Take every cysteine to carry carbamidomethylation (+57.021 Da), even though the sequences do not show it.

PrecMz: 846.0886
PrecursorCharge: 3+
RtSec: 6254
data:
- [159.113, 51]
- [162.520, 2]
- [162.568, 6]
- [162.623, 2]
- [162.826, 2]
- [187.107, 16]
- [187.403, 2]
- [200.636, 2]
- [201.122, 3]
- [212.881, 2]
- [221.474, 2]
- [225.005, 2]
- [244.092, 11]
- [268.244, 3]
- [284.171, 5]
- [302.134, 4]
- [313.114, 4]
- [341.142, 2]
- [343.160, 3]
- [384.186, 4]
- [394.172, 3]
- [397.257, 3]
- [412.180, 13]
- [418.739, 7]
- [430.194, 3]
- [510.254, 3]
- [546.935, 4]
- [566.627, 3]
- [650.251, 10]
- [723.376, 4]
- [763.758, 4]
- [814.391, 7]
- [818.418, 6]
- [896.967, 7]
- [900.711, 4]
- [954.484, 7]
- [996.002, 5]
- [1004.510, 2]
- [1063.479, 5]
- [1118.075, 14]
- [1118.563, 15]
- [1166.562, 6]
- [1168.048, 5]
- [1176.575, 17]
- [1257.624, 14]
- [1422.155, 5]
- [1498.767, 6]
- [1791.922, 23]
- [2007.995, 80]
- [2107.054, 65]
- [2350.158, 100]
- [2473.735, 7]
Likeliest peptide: SVDGAVTN[Deamidated]GVHQLSSSEVEELLHK
Match probability: 85%
Monoisotopic mass: 2535.2453 Da
Precursor mass error: -0.5 ppm
Intensity explained: 74%
Observed mass: 2535.244 Da
Peak labels: 2350.158 is y22; 2007.995 is y18; 2107.054 is y19; 159.113 is a2; 1791.922 is y16; 187.107 is b2; 1257.624 is y11; 1118.075 is y21(2+); 412.180 is b5-H2O; 244.092 is internal-DGA; 1166.562 is b12; 1498.767 is y13; 818.418 is y14(2+); 284.171 is y2; 996.002 is y18-NH3(2+); 302.134 is b3; 430.194 is b5; 397.257 is y3; 343.160 is internal-VDGA; 201.122 is internal-VT; 1004.510 is y18(2+); 341.142 is b4-H2O

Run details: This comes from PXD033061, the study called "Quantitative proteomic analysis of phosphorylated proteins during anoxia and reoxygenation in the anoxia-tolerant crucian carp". Organism of origin: Carassius carassius. The sample: material: brain; extract: phosphopeptides (TiO2 enrichment). Proteins were digested with trypsin. Mass spectrometer: Q Exactive.